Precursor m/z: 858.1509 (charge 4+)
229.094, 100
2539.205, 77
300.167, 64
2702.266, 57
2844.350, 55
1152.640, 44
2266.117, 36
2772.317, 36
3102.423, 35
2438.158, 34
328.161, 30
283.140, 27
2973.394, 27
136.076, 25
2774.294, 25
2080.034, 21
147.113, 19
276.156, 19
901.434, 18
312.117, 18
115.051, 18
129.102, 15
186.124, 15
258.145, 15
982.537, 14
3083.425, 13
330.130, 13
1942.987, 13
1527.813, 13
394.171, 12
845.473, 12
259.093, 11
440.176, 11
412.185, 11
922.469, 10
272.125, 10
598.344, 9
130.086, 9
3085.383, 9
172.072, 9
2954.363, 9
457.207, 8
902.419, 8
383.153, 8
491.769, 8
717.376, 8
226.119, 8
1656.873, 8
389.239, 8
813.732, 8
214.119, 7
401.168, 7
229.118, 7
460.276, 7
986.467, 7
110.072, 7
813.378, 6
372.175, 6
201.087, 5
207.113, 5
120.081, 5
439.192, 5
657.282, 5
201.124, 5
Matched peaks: Imm-H 110.07, b2 115.05, Imm-F 120.08, y1-H2O 129.10, y1-NH3 130.09, Imm-Y 136.08, y1 147.11, int GN 172.07, int NV-CO 186.12, int EA 201.09, int VE-CO 201.12, int NV 214.12, b3 229.09, int VE 229.12, y2-H2O 258.15, int EE 259.09, int EAA 272.13, y2 276.16, a4 300.17, int EEA-H2O 312.12, b4 328.16, int EEA 330.13, y3 389.24, int EEAA 401.17, b5-H2O 439.19, b5-NH3 440.18, b5 457.21, y4 460.28, y8 2+ 491.77, b7 657.28, y6 717.38, y22 3+ 813.38, y7 845.47, y24 3+ 901.43, y16 2+ 922.47, y8 982.54, y10 1152.64, y13 1527.81, y17 1942.99, y18 2080.03, y20 2266.12, y22 2438.16, y23 2539.21, y24 2702.27, y26 2844.35, y27 2973.39, y28-NH3 3085.38, y28 3102.42
Sequences that fit:
  GGNVEEAAYTGDGEHVNSDFLN[Deamidated]GLHKQEAIEK - 0.90
Modified residues: deamidation on N22; Monoisotopic mass: 3428.5757 Da; Explained intensity: 83%; Bonds covered: 22 of 31; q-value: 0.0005; Source protein: Leucine--tRNA ligase (leuS, P36430); Position in protein: 362-393; Organism: Bacillus subtilis; Measured neutral mass: 3428.574 Da

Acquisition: The biological material was derived from Bacillus subtilis subsp. subtilis str. 168. The sample: strain: 168. Peptides were produced with trypsin as the protease. The mass spectrometer was Q Exactive.